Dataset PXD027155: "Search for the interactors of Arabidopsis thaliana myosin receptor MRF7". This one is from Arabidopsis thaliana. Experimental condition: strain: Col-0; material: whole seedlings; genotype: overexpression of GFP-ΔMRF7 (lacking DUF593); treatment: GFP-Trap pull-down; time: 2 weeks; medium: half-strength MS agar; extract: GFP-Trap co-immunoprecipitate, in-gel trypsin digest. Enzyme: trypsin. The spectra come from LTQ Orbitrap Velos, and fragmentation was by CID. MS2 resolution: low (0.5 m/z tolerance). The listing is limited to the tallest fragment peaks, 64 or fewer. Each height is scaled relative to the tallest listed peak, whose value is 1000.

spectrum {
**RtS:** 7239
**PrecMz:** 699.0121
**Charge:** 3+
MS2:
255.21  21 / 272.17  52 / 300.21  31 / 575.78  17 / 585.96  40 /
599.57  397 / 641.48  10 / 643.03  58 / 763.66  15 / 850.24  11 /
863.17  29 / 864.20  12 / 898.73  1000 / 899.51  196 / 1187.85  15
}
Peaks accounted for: 641.48 [y5], 898.73 [y14(2+)], 599.57 [y14(3+)], 300.21 [b2 +WI], 585.96 [b9-H2O(2+)], 272.17 [a2]
Best candidate: WIPC[Propionamide]VEFELEHGFVYR
Reliability: 0.35